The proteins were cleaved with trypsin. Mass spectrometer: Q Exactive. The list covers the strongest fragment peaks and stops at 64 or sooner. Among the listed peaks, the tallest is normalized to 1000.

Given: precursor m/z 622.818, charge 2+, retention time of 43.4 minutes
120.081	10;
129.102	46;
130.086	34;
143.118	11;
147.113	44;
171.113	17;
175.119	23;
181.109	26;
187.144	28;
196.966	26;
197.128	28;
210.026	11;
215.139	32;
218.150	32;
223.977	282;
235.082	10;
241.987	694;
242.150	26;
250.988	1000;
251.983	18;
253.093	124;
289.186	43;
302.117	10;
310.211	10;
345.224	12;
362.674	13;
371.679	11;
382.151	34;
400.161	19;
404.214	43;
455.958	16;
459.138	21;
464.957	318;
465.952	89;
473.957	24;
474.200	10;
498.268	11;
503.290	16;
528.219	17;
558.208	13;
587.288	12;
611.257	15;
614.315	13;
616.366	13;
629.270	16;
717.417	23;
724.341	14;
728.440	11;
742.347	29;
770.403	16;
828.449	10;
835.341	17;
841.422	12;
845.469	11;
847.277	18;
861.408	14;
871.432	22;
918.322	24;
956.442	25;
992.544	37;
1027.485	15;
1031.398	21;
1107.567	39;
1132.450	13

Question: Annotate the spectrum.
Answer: b2 = 253.093 | y1-H2O = 129.102 | y1 = 147.113 | y4 = 404.214 | y3 = 289.186 | y10 = 1107.567 | y9 = 992.544 | y1-NH3 = 130.086 | b3-H2O = 382.151 | y2 = 218.150 | b6 = 742.347 | b8 = 956.442 | y7 = 717.417 | b3 = 400.161 | b4 = 528.219 | b5 = 629.270 | b5-H2O = 611.257 | b9 = 1027.485 | b6-H2O = 724.341 | y6 = 616.366 | b6-H2O^2 = 362.674 | b7 = 841.422 | y8 = 845.469 | b6^2 = 371.679 | b2-H2O = 235.082 | Imm-F = 120.081 | y8-NH3 = 828.449

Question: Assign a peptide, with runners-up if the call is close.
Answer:
1) HDFQTLVDAAK (almost certain)

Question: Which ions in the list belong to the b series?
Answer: b2, b3, b4, b5, b6, b7, b8 and b9.

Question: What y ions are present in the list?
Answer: y1, y2, y3, y4, y6, y7, y8, y9 and y10.